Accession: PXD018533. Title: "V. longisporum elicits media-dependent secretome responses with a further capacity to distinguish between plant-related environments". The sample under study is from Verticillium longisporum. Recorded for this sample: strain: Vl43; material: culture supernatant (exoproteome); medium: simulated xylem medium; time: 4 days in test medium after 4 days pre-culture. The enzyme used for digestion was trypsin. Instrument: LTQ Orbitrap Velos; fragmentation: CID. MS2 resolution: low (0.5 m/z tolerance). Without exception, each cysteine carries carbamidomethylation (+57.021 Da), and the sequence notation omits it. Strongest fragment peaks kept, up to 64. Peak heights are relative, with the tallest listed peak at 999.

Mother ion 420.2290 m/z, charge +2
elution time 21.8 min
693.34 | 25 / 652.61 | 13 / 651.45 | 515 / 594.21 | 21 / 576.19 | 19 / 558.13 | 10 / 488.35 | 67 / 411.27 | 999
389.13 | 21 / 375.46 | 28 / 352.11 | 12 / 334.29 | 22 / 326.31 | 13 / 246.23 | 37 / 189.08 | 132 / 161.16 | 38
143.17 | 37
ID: STYIEVK - firm, 99%
Monoisotopic mass: 838.4436 Da | Error: -0.2 ppm | Intensity explained: 94% | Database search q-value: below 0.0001
Peak assignments: 246.23 (y2), 488.35 (y4), 651.45 (y5), 189.08 (b2), 594.21 (b5), 693.34 (b6), 334.29 (b3-H2O), 576.19 (b5-H2O), 161.16 (a2), 411.27 (parent-H2O^2), 652.61 (y5+i)